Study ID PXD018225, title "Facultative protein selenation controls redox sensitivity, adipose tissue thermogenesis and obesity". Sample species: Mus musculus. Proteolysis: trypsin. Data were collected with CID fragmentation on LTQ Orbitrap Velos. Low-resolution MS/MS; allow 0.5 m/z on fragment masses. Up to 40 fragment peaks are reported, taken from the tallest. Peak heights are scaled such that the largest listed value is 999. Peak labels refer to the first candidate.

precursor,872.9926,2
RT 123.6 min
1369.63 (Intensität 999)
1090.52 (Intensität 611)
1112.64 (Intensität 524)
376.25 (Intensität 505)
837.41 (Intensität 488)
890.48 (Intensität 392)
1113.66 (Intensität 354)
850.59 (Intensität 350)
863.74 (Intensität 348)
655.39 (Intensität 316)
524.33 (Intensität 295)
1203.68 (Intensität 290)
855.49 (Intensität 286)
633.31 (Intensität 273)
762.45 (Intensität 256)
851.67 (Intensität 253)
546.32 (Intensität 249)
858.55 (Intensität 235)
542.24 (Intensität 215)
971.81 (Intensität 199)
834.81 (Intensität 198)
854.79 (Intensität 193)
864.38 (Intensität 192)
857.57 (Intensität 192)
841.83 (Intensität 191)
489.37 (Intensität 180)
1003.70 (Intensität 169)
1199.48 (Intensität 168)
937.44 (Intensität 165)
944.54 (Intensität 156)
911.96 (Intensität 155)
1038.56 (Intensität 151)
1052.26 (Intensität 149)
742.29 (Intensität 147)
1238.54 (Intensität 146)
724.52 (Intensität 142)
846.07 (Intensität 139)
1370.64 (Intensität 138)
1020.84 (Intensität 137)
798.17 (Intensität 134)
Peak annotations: y1 (376.25) | y2 (489.37) | b4-18 (524.33) | b4 (542.24) | y3 (546.32) | y4 (633.31) | b5 (655.39) | b6 (742.29) | y5 (762.45) | b7-18 (837.41) | b7 (855.49) | precursor-18(2+) (863.74) | y6 (890.48) | y7 (1003.70) | y8 (1090.52) | b9 (1112.64) | b9 iso1 (1113.66) | b10 (1199.48) | y9 (1203.68) | b11-18 (1238.54) | b12 (1369.63) | b12 iso1 (1370.64)
Peptide candidates:
  C[Nethylmaleimide]LTVLSLQESGLK[TMT6plex] [0.99]
Bond coverage: 9 of 12
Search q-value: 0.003
Protein's organism: Mus musculus
Observed mass: 1743.971 Da
Order not shown by the fragments: C1-V4